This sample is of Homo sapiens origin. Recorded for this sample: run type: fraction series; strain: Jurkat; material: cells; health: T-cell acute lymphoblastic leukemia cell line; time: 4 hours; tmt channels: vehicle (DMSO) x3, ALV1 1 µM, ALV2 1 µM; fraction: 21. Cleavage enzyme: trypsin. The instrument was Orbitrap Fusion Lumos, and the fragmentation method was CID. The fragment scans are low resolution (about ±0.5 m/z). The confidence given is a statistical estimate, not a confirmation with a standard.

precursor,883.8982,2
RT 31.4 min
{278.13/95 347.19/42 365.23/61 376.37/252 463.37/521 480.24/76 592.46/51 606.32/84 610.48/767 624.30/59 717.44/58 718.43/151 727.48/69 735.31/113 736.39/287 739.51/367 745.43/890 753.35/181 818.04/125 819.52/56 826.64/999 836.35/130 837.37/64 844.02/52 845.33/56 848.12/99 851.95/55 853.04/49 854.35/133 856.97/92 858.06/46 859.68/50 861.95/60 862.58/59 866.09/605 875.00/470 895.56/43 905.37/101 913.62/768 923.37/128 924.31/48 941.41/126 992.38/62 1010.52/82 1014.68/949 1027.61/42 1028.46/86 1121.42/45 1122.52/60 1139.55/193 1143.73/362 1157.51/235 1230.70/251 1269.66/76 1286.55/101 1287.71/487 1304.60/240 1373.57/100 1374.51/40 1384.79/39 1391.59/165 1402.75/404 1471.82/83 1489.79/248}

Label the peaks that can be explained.
826.64: y5
1014.68: y7
745.43: y12++
913.62: y6
610.48: y3
463.37: y2
1287.71: y10
875.00: precursor-H2O++
1402.75: y11
739.51: y4
1143.73: y8
736.39: b7-NH3 or y12-H2O++
376.37: y1
1230.70: y9
1489.79: y12
1304.60: b12
1157.51: b11
1139.55: b11-H2O
753.35: b7
1391.59: b13
854.35: b8
836.35: b8-H2O
923.37: b9-H2O
941.41: b9
818.04: y13-H2O++
735.31: b7-H2O
1286.55: b12-H2O
1373.57: b13-H2O
278.13: b2
1028.46: b10
606.32: b6-H2O
1471.82: y12-H2O
1010.52: b10-H2O
1269.66: y10-H2O
480.24: b4
365.23: b3
624.30: b6
592.46: y3-H2O
924.31: b9-H2O M+1
895.56: y6-H2O
347.19: b3-H2O
1384.79: y11-H2O

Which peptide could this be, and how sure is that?
NYSDGSETSSEFSK[TMT6plex]
Confidence in the match: firm